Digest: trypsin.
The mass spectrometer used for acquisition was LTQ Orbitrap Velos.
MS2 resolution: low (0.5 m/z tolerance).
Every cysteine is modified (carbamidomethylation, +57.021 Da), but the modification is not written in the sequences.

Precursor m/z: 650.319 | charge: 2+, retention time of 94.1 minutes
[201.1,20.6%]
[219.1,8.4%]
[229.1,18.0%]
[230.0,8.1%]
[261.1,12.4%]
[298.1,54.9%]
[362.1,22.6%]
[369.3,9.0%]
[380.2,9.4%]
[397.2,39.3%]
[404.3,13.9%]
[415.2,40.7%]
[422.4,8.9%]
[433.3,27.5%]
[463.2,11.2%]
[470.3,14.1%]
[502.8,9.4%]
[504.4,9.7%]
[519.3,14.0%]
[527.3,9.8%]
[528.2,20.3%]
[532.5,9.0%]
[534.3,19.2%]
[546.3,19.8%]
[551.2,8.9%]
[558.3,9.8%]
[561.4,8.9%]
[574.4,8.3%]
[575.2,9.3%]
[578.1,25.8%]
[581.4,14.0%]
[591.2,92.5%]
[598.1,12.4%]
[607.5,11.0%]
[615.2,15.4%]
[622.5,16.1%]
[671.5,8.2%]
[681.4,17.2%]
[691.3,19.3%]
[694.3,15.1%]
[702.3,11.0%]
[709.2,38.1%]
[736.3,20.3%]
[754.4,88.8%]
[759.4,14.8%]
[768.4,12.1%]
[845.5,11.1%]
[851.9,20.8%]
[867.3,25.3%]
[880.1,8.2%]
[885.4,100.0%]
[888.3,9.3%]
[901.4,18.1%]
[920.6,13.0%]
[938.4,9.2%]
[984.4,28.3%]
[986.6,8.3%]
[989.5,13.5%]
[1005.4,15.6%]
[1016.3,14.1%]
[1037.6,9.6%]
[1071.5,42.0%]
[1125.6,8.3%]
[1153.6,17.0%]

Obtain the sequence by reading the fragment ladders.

The precursor has m/z 650.319 and charge 2+, which gives a neutral mass of 1298.623 Da.

The y-ion series, read from the C-terminus, with a start of 19.018 (water plus a proton):
y2 261.1: +242.1 = tentatively E + L/I, or K/Q + N, order unknown
y3 362.1: +101.0 = T
y4 433.3: +71.2 = A
y5 534.3: +101.0 = T
y6 591.2: +56.9 = G
y7 754.4: +163.2 = Y
y8 885.4: +131.0 = M
y9 984.4: +99.0 = V
y10 1071.5: +87.1 = S
From the final y ion to the whole peptide (MH+): 228.1 = tentatively D + L/I, or E + V, or M + P, or N + N, order unknown

Here is the b series, read from the N-terminus and starting from a proton (1.007):
b2 229.1: +228.1 = tentatively D + L/I, or E + V, or M + P, or N + N, order unknown
b 415.2: +186.1 = tentatively W, or A + D, or E + G, or S + V, order unknown
b 546.3: +131.1 = M
b 709.2: +162.9 = Y
b 867.3: +158.1 = tentatively A + S, or G + T, order unknown
b 938.4: +71.1 = A
b 1153.6: +215.2 = tentatively K/Q + S, or N + T, order unknown
Step from the final b ion to the whole peptide (MH+ - H2O): 128.0 = K/Q

From b 1153.6, y 261.1 and the neutral mass: 114.1 = N

That gives [gap 228.1]SVMYGTATN(K/Q); these steps do not settle the rest.

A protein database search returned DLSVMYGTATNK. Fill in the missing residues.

The gap of 228.1 is DL, calculated 228.111.
The peptide's calculated mass is 1298.618 Da.

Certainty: 99%
Identified fragments: 201.1 a2 | 229.1 b2 | 261.1 y2 | 298.1 b3-18 | 362.1 y3 | 397.2 b4-18 | 415.2 b4 | 433.3 y4 | 528.2 b5-18 | 534.3 y5 | 546.3 b5 | 591.2 y6 | 691.3 b6-18 | 709.2 b6 | 736.3 y7-18 | 754.4 y7 | 867.3 b8 | 885.4 y8 | 938.4 b9 | 984.4 y9 | 1071.5 y10 | 1153.6 b11